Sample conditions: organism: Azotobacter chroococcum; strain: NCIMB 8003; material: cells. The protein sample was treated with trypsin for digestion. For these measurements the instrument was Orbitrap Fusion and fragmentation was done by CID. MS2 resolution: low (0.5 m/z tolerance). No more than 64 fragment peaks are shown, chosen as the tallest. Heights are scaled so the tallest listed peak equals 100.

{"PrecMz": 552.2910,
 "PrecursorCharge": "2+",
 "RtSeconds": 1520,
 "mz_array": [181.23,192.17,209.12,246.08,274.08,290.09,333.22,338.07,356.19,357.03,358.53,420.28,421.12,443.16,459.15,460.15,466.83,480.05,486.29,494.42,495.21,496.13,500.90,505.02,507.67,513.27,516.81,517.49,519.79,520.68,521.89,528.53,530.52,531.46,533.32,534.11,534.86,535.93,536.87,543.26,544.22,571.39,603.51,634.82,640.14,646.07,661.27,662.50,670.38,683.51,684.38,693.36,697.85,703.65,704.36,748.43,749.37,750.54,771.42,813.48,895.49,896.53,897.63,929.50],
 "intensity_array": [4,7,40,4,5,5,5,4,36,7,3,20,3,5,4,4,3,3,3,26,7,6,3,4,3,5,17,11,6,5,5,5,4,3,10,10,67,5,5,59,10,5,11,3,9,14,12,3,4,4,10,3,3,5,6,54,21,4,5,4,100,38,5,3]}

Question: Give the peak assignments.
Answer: y8 = 895.49, p-H2O++ = 543.26, y7 = 748.43, b2 = 209.12, y8 isotope = 896.53, b3 = 356.19, y7 isotope = 749.37, y4 = 420.28, y9++ = 516.81, y6 = 661.27, y5 = 533.32, b6 = 684.38, b3 isotope = 357.03, y3 = 333.22, b7 = 771.42, b4 = 443.16, b5 = 571.39, y2 = 246.08, y4 isotope = 421.12, b9 = 929.50

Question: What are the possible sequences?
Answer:
1. AHFSQLSSAR	very high

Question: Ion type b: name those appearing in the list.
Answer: b2, b3, b4, b5, b6, b7 and b9.

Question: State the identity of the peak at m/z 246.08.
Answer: m/z: 246.08 | Ion: y2 | Description: the last 2 residues (AR), charge 1+

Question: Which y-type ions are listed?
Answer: y2, y3, y4, y5, y6, y7, y8 and y9.

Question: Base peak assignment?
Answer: The identity of the m/z 895.49 peak is y8: the last 8 residues (FSQLSSAR), charge 1+.